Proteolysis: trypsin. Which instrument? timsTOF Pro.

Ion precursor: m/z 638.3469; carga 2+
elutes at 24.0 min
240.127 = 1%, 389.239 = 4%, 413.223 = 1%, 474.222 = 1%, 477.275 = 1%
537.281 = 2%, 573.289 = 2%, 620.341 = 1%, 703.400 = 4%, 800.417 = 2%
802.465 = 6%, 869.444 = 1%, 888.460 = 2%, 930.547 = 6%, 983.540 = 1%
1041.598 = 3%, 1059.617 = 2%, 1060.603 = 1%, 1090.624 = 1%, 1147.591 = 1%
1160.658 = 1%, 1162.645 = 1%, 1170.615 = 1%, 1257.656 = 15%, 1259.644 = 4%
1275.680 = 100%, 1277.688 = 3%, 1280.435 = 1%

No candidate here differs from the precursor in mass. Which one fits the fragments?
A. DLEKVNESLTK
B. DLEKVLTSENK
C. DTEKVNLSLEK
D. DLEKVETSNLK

The answer is C. For the b and y ions, the match counts are 1 for A, 1 for B, 9 for C and 1 for D.

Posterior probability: 99%
Annotated peaks: 389.239 [y3] | 703.400 [y6] | 802.465 [y7] | 930.547 [y8] | 1059.617 [y9] | 1160.658 [y10] | 474.222 [b4] | 573.289 [b5] | 800.417 [b7] | 1041.598 [y9-H2O] | 869.444 [b8-H2O] | 1275.680 [precursor]